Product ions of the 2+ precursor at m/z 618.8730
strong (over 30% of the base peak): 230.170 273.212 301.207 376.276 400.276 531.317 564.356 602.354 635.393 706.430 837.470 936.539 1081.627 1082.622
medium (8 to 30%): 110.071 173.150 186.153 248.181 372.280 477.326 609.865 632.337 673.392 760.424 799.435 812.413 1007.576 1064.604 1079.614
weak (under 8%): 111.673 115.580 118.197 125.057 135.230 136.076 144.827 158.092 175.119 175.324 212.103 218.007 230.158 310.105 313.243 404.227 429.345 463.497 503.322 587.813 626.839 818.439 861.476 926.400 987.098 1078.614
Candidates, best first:
#1 [TMT6plex]-AVMAASTK[TMT6plex] (99%)
Chemical formula: C48[13C]8H99N11[15N]2O15S; Mass error: +0.1 ppm; Matched intensity: 64%; Cleavages seen: 7 of 7; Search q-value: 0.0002
Assignments:
376.276 y1
477.326 y2
564.356 y3
635.393 y4
706.430 y5
837.470 y6
936.539 y7
301.207 b1
400.276 b2
531.317 b3
602.354 b4
673.392 b5
760.424 b6
861.476 b7
273.212 a1
372.280 a2
503.322 a3
609.865 precursor-H2O^2
230.170 cleaved tag

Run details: Species: Canis lupus familiaris. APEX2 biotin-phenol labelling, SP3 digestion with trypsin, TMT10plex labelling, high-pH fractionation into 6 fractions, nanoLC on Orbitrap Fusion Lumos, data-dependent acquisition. enzyme=trypsin. The instrument used was Orbitrap Fusion Lumos.